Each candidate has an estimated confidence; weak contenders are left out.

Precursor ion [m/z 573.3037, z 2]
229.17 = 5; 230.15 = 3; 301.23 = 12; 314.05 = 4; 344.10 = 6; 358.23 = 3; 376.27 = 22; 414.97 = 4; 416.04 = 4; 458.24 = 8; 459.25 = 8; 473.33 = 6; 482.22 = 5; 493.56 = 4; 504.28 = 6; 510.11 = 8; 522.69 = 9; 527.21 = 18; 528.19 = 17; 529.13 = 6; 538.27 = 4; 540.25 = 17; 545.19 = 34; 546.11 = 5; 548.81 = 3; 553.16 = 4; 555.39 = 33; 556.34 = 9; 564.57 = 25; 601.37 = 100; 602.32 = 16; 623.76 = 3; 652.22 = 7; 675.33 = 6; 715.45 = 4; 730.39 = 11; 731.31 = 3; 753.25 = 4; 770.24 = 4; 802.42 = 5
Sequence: VEDSNPQK(+229.16)
Estimated confidence: firm, 99%
Mods: a TMT 6/10/11-plex tag on K8; Calculated mass: 1144.5927 Da; Error: +0.1 ppm; Explained intensity: 56%; Backbone bonds with an ion: 6 of 7; Residues the ladder does not order: V1-E2
Fragment matches:
mz,ion
601.37,y3
545.19,b5
564.57,parent-H2O²⁺
376.27,y1
527.21,b5-H2O
602.32,y3 isotope
504.28,y2
344.10,b3
802.42,y5
546.11,b5 isotope
229.17,b2
715.45,y4
753.25,b7-NH3
770.24,b7

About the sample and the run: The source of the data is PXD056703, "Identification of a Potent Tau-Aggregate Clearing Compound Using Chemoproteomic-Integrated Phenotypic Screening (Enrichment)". The sample derives from Homo sapiens. Conditions of this sample: strain: SH-SY5Y; material: cell lysate; extract: streptavidin enrichment of probe-labelled proteins. Proteolytic enzyme: trypsin. Spectra from Orbitrap Fusion Lumos, fragmentation method CID. Fragment tolerance: 0.5 m/z.